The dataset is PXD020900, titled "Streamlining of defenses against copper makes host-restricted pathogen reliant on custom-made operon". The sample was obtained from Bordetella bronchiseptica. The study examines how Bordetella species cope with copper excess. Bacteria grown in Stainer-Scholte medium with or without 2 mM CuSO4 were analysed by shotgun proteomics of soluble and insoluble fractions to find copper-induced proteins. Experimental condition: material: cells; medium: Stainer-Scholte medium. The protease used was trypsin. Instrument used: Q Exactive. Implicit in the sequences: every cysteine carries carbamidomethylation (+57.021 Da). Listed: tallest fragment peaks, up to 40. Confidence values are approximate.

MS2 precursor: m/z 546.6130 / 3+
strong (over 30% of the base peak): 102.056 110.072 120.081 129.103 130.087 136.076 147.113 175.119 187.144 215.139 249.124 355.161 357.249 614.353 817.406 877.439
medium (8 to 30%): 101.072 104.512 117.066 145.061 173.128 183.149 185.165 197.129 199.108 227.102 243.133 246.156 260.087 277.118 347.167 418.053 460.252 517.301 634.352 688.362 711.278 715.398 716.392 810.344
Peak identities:
ion	m/z
immonium Q	101.072
immonium E	102.056
immonium H	110.072
y1-H2O	129.103
y1-NH3	130.087
y1	147.113
b4++	227.102
int PEQ	355.161
y4	517.301
y5	614.353
y12-H2O++	688.362
b6	711.278
y6	715.398
b7	810.344
Best hit: M(ox)PAHEEVLTPEQIK (0.99)
Modifications: oxidation on M1 | Monoisotopic mass: 1636.8131 Da | Precursor error: +2.5 ppm | Bond coverage: 7 of 13 | From protein: Cbb3-type cytochrome c oxidase subunit (ccoP, A0ABR4R8R0) | Protein's organism: Bordetella bronchiseptica